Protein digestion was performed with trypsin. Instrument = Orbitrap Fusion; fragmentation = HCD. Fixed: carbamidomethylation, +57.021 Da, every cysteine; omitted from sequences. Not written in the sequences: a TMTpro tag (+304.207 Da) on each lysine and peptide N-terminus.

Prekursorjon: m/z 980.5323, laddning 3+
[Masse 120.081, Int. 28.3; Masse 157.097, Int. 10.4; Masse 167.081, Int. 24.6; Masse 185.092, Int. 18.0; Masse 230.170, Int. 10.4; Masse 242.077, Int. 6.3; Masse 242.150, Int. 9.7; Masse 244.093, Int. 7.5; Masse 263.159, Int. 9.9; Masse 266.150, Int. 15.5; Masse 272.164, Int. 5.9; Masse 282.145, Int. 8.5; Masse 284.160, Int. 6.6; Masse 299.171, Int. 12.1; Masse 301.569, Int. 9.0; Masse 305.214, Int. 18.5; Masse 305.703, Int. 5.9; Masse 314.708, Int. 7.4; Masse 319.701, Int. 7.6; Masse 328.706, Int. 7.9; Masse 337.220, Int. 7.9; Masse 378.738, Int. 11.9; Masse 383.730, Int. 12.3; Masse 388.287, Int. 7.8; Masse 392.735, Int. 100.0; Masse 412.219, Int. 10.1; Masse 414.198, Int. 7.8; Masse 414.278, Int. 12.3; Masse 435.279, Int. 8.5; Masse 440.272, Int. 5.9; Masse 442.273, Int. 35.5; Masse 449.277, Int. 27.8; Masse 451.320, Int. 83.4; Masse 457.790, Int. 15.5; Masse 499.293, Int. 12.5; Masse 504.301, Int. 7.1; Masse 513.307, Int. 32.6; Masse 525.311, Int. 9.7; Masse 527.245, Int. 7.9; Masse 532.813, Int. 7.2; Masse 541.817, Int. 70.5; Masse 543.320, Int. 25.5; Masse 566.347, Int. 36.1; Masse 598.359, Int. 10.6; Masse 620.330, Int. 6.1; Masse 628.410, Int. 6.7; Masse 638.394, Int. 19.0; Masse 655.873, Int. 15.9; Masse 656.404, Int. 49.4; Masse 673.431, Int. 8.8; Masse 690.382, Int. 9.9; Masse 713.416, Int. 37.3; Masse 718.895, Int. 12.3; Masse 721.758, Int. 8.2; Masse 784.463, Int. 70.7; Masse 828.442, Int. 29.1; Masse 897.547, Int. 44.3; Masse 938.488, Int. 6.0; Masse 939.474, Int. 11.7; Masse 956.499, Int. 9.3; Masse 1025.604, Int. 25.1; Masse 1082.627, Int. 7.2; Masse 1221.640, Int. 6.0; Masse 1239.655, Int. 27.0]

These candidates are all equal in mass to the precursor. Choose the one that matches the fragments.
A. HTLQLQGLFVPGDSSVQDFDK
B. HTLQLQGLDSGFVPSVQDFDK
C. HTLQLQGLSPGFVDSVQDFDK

B, which is HTLQLQGLDSGFVPSVQDFDK.

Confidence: 0.99
What each peak is: 120.081: imm. F; 157.097: int. PS-CO; 167.081: int. PS-H2O; 185.092: int. PS; 242.150: int. LQ; 244.093: int. QD; 263.159: b2-H2O(2+); 266.150: int. VPS-H2O; 272.164: b2(2+); 284.160: int. VPS; 299.171: int. LQG; 305.214: cleaved tag; 319.701: b3-H2O(2+); 328.706: b3(2+); 383.730: b4-H2O(2+); 392.735: b4(2+); 412.219: int. PSVQ; 414.198: int. QGLD; 414.278: a1; 440.272: b5-H2O(2+); 442.273: b1; 449.277: b5(2+); 451.320: y1; 504.301: b6-H2O(2+); 513.307: b6(2+); 525.311: b2-H2O; 527.245: int. PSVQD; 532.813: b7-H2O(2+); 541.817: b7(2+); 543.320: b2; 566.347: y2; 598.359: b8(2+); 620.330: y8(2+); 628.410: a3; 638.394: b3-H2O; 655.873: b9(2+); 656.404: b3; 690.382: b10-H2O(2+); 713.416: y3; 718.895: b11-H2O(2+); 784.463: b4; 828.442: y4; 897.547: b5; 938.488: y5-H2O; 939.474: y5-NH3; 956.499: y5; 1025.604: b6; 1082.627: b7; 1221.640: y8-H2O; 1239.655: y8